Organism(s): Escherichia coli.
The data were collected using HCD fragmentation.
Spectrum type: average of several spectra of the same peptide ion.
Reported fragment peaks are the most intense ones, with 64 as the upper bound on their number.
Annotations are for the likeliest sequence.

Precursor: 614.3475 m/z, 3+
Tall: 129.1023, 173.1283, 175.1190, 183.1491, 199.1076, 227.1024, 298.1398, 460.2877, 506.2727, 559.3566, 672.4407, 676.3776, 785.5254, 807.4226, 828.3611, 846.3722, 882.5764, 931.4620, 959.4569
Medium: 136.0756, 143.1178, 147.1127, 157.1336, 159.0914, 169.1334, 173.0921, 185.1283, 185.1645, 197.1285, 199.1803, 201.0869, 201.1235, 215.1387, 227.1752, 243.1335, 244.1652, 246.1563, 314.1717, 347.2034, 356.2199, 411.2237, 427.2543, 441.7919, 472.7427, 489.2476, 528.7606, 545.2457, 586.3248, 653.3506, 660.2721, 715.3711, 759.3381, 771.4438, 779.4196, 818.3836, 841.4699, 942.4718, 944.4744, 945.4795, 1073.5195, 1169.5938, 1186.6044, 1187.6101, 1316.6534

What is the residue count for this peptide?
Number of residues: 16.

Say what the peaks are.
[(159.0914, "Imm-W"), (173.0921, "TA internal"), (173.1283, "SL-CO internal"), (175.1190, "y1"), (197.1285, "LT-H2O internal"), (199.1803, "IL-CO internal"), (201.1235, "SL internal"), (215.1387, "LT internal"), (227.1752, "IL internal"), (246.1563, "y2"), (347.2034, "y3"), (441.7919, "y8^2+"), (460.2877, "y4"), (528.7606, "b9^2+"), (545.2457, "b4"), (559.3566, "y5"), (660.2721, "b5"), (672.4407, "y6"), (759.3381, "b6"), (785.5254, "y7"), (818.3836, "a7"), (828.3611, "b7-H2O"), (846.3722, "b7"), (882.5764, "y8"), (931.4620, "a8"), (959.4569, "b8"), (1169.5938, "b10")]

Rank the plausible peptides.
WRSN(deam)DVSLPILVLTAR - 99%